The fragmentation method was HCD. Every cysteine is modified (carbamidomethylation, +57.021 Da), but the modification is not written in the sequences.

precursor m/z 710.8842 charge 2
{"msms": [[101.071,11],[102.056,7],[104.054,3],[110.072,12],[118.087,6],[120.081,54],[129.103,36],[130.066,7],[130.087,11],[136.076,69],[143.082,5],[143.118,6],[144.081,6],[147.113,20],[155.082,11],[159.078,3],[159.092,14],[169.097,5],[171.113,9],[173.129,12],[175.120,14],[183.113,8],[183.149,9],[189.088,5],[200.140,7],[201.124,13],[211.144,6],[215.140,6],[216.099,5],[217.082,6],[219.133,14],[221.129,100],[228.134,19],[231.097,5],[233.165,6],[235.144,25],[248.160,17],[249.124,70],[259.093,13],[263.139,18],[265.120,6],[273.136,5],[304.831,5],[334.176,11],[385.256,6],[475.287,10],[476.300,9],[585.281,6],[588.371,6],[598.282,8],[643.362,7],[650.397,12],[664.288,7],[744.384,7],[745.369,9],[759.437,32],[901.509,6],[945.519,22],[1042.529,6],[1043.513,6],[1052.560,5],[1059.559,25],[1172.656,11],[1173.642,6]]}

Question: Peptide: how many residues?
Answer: 12 residues long.

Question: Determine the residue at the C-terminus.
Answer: Lysine, symbol K.

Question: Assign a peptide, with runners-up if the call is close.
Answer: TFINWGNLNITK [99%]

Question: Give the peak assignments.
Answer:
immonium F: 120.081
y1-H2O: 129.103
y1-NH3: 130.087
y1: 147.113
immonium W: 159.092
int IN-CO: 200.140
int IT: 215.140
a2: 221.129
int IN: 228.134
y2: 248.160
b2: 249.124
y4: 475.287
y5: 588.371
y7: 759.437
y8: 945.519
y9: 1059.559
y10: 1172.656

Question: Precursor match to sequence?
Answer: Error in ppm: +2.0 (calculated m/z 710.8828).